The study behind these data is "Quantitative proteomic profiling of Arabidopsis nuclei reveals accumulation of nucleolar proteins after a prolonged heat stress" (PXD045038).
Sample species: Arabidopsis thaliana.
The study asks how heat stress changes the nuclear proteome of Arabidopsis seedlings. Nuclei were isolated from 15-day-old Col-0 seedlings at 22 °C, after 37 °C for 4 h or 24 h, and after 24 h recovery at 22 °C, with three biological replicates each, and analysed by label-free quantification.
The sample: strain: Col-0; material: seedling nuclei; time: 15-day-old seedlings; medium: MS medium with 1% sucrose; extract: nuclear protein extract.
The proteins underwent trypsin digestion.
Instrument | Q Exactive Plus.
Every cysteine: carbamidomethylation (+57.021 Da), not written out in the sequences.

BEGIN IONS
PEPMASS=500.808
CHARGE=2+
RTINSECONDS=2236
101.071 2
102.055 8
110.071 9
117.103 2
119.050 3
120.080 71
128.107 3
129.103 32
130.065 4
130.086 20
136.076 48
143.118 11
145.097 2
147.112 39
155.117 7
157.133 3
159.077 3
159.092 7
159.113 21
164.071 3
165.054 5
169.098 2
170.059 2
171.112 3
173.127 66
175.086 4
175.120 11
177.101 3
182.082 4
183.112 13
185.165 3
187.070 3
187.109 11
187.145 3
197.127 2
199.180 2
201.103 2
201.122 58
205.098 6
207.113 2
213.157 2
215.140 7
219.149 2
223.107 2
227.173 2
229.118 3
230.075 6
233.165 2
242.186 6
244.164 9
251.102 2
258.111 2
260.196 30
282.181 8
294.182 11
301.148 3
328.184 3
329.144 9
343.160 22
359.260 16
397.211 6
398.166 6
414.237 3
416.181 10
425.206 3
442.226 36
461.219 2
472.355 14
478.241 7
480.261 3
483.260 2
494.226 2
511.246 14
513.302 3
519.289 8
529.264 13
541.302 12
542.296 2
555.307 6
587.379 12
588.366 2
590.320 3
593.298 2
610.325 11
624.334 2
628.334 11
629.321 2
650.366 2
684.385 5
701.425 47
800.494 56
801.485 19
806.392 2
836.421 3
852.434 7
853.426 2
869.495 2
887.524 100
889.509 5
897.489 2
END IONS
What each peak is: y1-H2O 129.103, y1-NH3 130.086, y1 147.112, internal SV-CO 159.113, internal SV-H2O 169.098, a2 173.127, b2-H2O 183.112, internal SV 187.109, b2 201.122, internal DL 229.118, y2-H2O 242.186, y2 260.196, b3-H2O 282.181, internal VND 329.144, y3 359.260, b4-NH3 397.211, b4 414.237, internal SVND 416.181, y4 472.355, b5-H2O 511.246, b5 529.264, y5 587.379, b6-H2O 624.334, y6-NH3 684.385, y6 701.425, y7 800.494, y8 887.524
Likeliest peptide: ISVNDLVIK
Assignment confidence: 99%
Modifications: none
Chemical formula: C45H81N11O14
Cleavages seen: 8 of 8
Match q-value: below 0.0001
Observed mass: 999.601 Da
Residues whose order the peaks leave open: none